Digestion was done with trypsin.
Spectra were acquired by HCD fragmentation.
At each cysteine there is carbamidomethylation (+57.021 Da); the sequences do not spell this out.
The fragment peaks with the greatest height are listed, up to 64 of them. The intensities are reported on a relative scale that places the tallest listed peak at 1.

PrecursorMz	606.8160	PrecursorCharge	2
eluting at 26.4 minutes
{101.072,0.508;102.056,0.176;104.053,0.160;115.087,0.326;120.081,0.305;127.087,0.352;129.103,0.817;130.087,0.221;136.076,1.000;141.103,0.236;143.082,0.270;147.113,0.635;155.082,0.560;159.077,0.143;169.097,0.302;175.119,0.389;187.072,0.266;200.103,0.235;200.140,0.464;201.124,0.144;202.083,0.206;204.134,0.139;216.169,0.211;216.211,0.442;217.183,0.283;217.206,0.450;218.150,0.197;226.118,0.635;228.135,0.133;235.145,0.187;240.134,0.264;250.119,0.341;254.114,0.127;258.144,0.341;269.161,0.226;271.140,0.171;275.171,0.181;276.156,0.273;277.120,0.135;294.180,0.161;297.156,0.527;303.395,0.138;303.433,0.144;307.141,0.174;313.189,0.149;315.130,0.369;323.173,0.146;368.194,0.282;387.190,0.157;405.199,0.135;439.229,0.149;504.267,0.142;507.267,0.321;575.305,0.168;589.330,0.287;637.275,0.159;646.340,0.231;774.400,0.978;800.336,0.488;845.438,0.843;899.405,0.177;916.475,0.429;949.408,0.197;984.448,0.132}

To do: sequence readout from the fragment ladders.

Precursor (2+) at m/z 606.8160: neutral mass 1211.617 Da.

y series, C-terminal residue first, counted from water plus a proton (19.018):
y1 147.113: +128.095 = K
y2 276.156: +129.043 = E
y3 405.199: +129.043 = E
y4 504.267: +99.068 = V
y5 575.305: +71.038 = A
y6 646.340: +71.035 = A
y 774.400: +128.060 = maybe Q, or A + G; order not shown
y 845.438: +71.038 = A
y 916.475: +71.037 = A
From the last y ion to the whole peptide (MH+): 296.15 = a gap, left open

b series read N-terminus first; origin at a proton (1.007):
b2 143.082: +142.075 = a gap consistent with A + A
b3 200.103: +57.021 = G
b4 297.156: +97.053 = P
b5 368.194: +71.038 = A
b6 439.229: +71.035 = A

These steps get as far as <gap 142.075>GPAA<gap 128.060>AAVEEK, leaving the gaps open.

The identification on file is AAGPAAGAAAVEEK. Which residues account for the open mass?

AA weighs 142.074, for the gap of 142.075.
GA weighs 128.059, for the gap of 128.060.
Total: 1211.615 Da calculated, 1211.617 Da from the precursor.

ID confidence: 0.99
Peaks accounted for:
| m/z | ion |
|---|---|
| 774.400 | y8 |
| 845.438 | y9 |
| 129.103 | y1-18 |
| 147.113 | y1 |
| 226.118 | int(AGP) |
| 297.156 | b4 |
| 916.475 | y10 |
| 258.144 | y2-18 |
| 115.087 | a2 |
| 507.267 | y11^2 |
| 368.194 | b5 |
| 276.156 | y2 |
| 143.082 | b2 |
| 240.134 | int(PAA) |
| 200.103 | b3 |
| 646.340 | y6 |
| 269.161 | a4 |
| 130.087 | y1-17 |
| 102.056 | immonium E |
| 271.140 | int(AAGA) |
| 575.305 | y5 |
| 387.190 | y3-18 |
| 439.229 | b6 |
| 313.189 | int(AAAV) |
| 504.267 | y4 |
| 405.199 | y3 |